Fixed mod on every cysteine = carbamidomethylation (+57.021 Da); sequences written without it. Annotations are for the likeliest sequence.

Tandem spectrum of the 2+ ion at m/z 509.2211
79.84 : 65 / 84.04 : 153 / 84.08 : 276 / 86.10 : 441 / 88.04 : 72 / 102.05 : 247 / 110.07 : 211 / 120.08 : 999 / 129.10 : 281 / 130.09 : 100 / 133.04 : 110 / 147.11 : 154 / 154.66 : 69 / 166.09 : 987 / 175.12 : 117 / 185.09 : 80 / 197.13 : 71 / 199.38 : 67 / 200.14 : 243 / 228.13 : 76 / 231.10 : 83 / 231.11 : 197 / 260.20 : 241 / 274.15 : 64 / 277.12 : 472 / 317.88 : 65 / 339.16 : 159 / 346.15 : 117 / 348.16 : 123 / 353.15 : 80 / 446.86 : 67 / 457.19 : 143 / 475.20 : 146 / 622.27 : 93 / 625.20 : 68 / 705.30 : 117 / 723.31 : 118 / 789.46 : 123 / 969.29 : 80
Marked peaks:
84.04  immonium E-H2O
84.08  immonium K-NH3
102.05  immonium E
120.08  immonium F
133.04  a1
166.09  y1
231.10  int. TE
277.12  y2-H2O
346.15  b3
353.15  b6-H2O++
457.19  b4-H2O
475.20  b4
622.27  b5
723.31  b6
Top candidate: CGKEFTEF (99%)
Monoisotopic mass: 1016.4273 Da; Matched intensity: 55%

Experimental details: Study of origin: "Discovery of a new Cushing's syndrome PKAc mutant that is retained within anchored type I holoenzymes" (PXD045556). Species in the dataset: Escherichia coli and Homo sapiens. Experimental condition: material: purified recombinant PKA catalytic subunit; genotype: wild type PKAc; method: nano-LC C18, Orbitrap Fusion, HCD DDA.